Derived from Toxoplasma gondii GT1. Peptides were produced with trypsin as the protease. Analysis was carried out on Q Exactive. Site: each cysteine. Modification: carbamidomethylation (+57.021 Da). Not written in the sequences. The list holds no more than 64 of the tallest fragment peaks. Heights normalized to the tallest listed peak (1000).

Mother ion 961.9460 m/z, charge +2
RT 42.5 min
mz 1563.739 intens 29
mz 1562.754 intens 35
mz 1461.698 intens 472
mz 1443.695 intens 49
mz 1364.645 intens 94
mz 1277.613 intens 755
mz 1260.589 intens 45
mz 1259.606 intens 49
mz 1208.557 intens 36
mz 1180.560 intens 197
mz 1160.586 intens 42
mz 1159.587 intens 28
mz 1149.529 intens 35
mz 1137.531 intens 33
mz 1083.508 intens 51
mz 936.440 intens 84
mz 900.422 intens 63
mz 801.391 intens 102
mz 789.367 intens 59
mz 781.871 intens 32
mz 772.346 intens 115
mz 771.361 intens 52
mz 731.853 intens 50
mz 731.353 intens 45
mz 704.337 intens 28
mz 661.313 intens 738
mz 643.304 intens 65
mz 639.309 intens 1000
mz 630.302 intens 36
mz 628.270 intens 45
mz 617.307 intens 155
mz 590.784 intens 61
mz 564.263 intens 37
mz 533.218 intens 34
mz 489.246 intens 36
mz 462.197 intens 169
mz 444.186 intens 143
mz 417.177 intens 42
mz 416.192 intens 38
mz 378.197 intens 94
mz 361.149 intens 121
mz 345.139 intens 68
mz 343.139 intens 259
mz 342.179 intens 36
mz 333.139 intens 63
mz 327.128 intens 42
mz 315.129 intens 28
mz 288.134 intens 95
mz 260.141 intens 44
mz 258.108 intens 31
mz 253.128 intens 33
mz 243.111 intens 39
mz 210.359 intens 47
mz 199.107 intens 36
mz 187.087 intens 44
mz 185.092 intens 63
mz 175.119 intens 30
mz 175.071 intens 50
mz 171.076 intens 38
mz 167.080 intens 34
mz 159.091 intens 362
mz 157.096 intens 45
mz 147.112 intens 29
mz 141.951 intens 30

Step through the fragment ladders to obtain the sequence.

Precursor at m/z 961.9460 and 2+, hence neutral mass 1921.877 Da.

y series, C-terminal residue first, counted from water plus a proton (19.018):
y1 147.112: +128.094 = K
y? 378.197: +231.085 = tentatively A + C(+57.02), order unknown
y? 564.263: +186.066 = tentatively W, or A + D, or E + G, order unknown
y? 661.313: +97.050 = P
y? 789.367: +128.054 = Q
y? 936.440: +147.073 = F
y? 1083.508: +147.068 = F
y? 1180.560: +97.052 = P
y? 1277.613: +97.053 = P
y? 1364.645: +87.032 = S
y? 1461.698: +97.053 = P
y? 1562.754: +101.056 = T
What remains between the final y ion and the whole peptide (MH+)? 360.13 = an unread stretch

b series read N-terminus first; origin at a proton (1.007):
b2 175.071: +174.064 = maybe S + S
b3 361.149: +186.078 = W
b4 462.197: +101.048 = T

Reading, N- to C-terminus: [174.064]WTPSPPFFQP[186.066][231.085]K (unresolved stretches are given as masses).

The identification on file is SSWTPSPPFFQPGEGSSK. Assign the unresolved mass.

The gap of 174.064 is SS, calculated 174.064.
The gap of 186.066 is GE, calculated 186.064.
The gap of 231.085 is GSS, calculated 231.086.
Whole peptide: calculated 1921.885 Da, measured 1921.877.

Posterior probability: 0.99
What each peak is: {"639.309": "y12^2", "1277.613": "y12", "661.313": "y7", "1461.698": "y14", "159.091": "imm. W", "343.139": "b3-H2O", "1180.560": "y11", "462.197": "b4", "617.307": "internal PPFFQ", "444.186": "b4-H2O", "361.149": "b3", "772.346": "y8-NH3", "288.134": "internal WT", "1364.645": "y13", "378.197": "y4", "936.440": "y9", "643.304": "y7-H2O", "185.092": "internal PS", "590.784": "y11^2", "789.367": "y8", "771.361": "y8-H2O", "1083.508": "y10", "175.071": "b2", "731.853": "y14^2+i", "1443.695": "y14-H2O", "1259.606": "y12-H2O", "157.096": "internal PS-CO", "628.270": "b6-H2O", "731.353": "y14^2", "1260.589": "y12-NH3", "260.141": "internal WT-CO", "564.263": "y6", "199.107": "internal TP", "342.179": "internal PPF", "489.246": "internal PPFF", "630.302": "y12-H2O^2", "1562.754": "y15", "167.080": "internal PS-H2O", "781.871": "y15^2", "147.112": "y1"}